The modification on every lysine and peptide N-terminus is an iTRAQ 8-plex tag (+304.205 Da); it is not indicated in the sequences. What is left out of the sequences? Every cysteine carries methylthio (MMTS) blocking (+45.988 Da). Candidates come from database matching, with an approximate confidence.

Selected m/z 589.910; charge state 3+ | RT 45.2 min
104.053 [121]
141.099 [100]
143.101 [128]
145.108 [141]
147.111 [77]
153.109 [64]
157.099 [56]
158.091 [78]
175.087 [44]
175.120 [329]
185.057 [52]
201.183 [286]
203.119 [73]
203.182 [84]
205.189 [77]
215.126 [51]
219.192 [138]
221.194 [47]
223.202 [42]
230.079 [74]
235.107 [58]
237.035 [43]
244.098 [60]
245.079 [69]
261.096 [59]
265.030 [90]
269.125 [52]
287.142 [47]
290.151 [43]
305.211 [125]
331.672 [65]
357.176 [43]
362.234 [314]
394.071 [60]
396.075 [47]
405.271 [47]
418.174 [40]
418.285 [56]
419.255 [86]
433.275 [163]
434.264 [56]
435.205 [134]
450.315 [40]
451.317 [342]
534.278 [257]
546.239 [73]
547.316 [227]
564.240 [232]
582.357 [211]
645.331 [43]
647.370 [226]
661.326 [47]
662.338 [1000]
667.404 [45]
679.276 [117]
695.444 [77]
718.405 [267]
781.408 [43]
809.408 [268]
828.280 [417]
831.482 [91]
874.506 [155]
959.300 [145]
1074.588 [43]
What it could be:
#1 GANDFMCDEMER	very strong, 99%
Mods: only the fixed ones; Molecular formula: C63[13C]7H110N19[15N]O25S4; Calculated mass: 1766.7039 Da; Explained intensity: 51%; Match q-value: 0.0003; Organism: Homo sapiens; Stretches of unproven order: M10-E11
Fragment ions: 175.120 y1 +R | 435.205 y3 +ME | 564.240 y4 +E | 679.276 y5 +D | 828.280 y6 +C | 959.300 y7 +M | 362.234 b1 +G | 433.275 b2 +A | 547.316 b3 +N | 662.338 b4 +D | 809.408 b5 +F | 158.091 y1-NH3 | 418.174 y3-NH3 | 546.239 y4-H2O | 405.271 a2 | 230.079 int(ND) | 237.035 int(CD-CO) | 245.079 int(DE) | 265.030 int(CD) | 396.075 int(MCD) | 104.053 imm M | 305.211 whole tag

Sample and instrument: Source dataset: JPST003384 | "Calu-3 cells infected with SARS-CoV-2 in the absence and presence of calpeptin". The sample is from Homo sapiens. Recorded for this sample: strain: Calu-3; material: cells. The proteins underwent trypsin digestion. The mass spectrometer was TripleTOF 5600.